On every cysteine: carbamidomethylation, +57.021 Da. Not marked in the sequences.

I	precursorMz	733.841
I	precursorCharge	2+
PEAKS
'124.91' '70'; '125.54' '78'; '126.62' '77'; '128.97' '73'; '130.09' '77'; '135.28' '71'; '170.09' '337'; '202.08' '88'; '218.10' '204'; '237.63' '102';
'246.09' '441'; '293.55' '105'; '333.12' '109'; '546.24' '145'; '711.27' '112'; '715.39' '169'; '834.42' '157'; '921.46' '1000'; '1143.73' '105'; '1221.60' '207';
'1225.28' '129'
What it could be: {"NMSNVSVTADDSVK": "90%"}
Monoisotopic mass: 1465.6719 Da
Bond coverage: 4 of 13
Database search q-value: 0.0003
Protein: Nucleolar protein dao-5-like (LOC113504951, A0A7E5WR87)
Position in protein: 318-331
Peak assignments: 921.46 (y9), 246.09 (b2), 1221.60 (y12), 218.10 (a2), 834.42 (y8), 546.24 (b5), 333.12 (b3), 202.08 (internal SN), 130.09 (y1-17)

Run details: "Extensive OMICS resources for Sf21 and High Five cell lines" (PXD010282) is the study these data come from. Organisms in this study: Spodoptera frugiperda and Trichoplusia ni. Sample details: strain: High Five; material: cells; extract: tryptic peptides, high pH reversed-phase prefractionated; method: MaxQuant Andromeda peak list, HCD FTMS. Cleaved with trypsin. Multiply charged fragments may be listed at their singly charged m/z, since the data were charge-deconvoluted.